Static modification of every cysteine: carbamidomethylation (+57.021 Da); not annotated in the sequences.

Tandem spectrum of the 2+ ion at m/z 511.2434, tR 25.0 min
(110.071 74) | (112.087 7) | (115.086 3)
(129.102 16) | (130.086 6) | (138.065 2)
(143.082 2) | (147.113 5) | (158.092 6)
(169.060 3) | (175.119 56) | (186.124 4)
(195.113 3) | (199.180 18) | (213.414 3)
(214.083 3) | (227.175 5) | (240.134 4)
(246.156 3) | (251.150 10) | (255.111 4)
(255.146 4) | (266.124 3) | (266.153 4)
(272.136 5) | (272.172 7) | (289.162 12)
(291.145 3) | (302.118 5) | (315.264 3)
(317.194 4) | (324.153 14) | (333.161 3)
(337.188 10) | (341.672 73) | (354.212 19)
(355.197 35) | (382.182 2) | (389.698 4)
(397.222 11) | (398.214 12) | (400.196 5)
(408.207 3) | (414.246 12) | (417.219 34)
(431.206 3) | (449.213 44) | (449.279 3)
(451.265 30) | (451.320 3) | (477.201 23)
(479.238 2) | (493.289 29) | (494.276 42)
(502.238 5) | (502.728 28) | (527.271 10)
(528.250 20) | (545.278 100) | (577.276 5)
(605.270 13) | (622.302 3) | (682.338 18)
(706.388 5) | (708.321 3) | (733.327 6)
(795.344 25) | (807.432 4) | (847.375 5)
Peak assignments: y1 175.119; y2 289.162; y3 417.219; y4 545.278; y5 682.338; y5++ 341.672; y6++ 398.214; b5 605.270; b6 733.327; b7 847.375; y1-NH3 158.092; y2-NH3 272.136; y3-NH3 400.196; y4-H2O 527.271; y4-NH3 528.250; y5-NH3++ 333.161; y6-NH3++ 389.698; a5 577.276; precursor-H2O++ 502.238; precursor-NH3++ 502.728; LH internal 251.150; HQ internal 266.124; Imm-H 110.071; Imm-R-NH3 112.087
Top candidate: (pyro)-QDLHQQNR (firm, 99%)
Backbone bonds with an ion: 6 of 7 | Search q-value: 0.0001 | Order not shown by the fragments: Q1-D2

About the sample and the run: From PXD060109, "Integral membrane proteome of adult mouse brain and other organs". Species of origin: Mus musculus. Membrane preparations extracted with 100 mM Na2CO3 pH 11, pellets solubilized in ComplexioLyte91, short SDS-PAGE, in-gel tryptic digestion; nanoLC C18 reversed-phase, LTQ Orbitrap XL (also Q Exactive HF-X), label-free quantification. Recorded for this sample: genotype: wild type; material: spleen; extract: integral membrane fraction (carbonate-extracted); time: adult. The proteins were cleaved with trypsin.